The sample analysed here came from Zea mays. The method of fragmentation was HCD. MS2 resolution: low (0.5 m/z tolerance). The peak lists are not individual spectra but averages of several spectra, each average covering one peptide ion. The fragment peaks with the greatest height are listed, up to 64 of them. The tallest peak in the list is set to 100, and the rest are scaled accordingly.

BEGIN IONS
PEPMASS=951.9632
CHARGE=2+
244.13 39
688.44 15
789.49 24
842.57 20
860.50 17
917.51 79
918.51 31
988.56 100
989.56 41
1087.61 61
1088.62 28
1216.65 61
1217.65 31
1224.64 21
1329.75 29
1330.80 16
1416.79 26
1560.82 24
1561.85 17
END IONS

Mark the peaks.
y6 = 688.44 | y7 = 789.49 | y8 = 860.50 | y9 = 917.51 | y10 = 988.56 | y11 = 1087.61 | y12 = 1216.65 | y13 = 1329.75 | y14 = 1416.79 | y16 = 1560.82 | b2 = 244.13 | y8-H2O = 842.57 | y9 isotope = 918.51 | y10 isotope = 989.56 | y11 isotope = 1088.62 | y12 isotope = 1217.65 | y13 isotope = 1330.80 | y16 isotope = 1561.85

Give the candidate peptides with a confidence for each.
1. WGVGSSLEVAGATEEAPSR (0.99)

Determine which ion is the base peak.
m/z 988.56 is assigned as y10, that is, the last 10 residues (AGATEEAPSR), charge 1+.

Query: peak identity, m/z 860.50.
m/z 860.50: y8, the last 8 residues (ATEEAPSR), charge 1+.

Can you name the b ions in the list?
b2.

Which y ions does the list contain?
y6, y7, y8, y9, y10, y11, y12, y13, y14 and y16.